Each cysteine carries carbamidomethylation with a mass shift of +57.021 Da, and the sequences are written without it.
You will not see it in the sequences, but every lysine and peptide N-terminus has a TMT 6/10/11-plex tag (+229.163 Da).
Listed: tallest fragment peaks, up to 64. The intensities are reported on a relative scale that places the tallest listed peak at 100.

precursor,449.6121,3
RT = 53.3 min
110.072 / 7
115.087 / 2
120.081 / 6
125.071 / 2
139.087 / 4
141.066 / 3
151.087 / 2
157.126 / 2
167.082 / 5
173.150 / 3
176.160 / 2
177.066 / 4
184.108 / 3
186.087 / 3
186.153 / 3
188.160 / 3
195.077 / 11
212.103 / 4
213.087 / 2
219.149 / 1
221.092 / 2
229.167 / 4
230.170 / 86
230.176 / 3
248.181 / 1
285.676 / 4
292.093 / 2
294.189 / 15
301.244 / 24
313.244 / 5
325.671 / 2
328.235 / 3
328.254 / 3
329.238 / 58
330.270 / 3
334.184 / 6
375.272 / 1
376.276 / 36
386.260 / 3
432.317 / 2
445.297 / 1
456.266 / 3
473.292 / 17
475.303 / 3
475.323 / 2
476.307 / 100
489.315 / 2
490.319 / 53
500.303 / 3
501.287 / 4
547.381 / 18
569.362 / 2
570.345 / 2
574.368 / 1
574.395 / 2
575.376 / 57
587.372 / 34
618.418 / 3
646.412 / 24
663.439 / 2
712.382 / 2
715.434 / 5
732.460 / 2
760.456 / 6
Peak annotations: [(376.276, "y1 +K"), (490.319, "y2 +N"), (587.372, "y3 +P"), (294.189, "y3^2"), (329.238, "b1 +V"), (476.307, "b2 +F"), (575.376, "b3 +V"), (646.412, "b4 +A"), (760.456, "b5 +N"), (473.292, "y2-NH3"), (569.362, "y3-H2O"), (570.345, "y3-NH3"), (285.676, "y3-NH3^2"), (501.287, "y7-NH3^2"), (301.244, "a1"), (547.381, "a3"), (618.418, "a4"), (732.460, "a5"), (184.108, "int(NP-CO)"), (186.087, "int(AN)"), (212.103, "int(NP)"), (120.081, "immonium F"), (230.170, "tag ion")]
Putative peptide: VFVANPNK [99%]
Chemical formula: C57[13C]8H105N13[15N]2O15
Monoisotopic mass: 1345.8124 Da
Explained intensity: 82%
Bond coverage: 7 of 7
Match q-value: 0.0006
Protein: Calcium-binding protein 39 (CAB39, Q9Y376)
Species: Homo sapiens
Measured neutral mass: 1345.814 Da
Residues the ladder does not order: none

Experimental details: The sample analysed here came from Homo sapiens. Sample details: run type: fraction series; material: cells; fraction: 7. The proteins underwent trypsin digestion. Instrument: Q Exactive HF, HCD.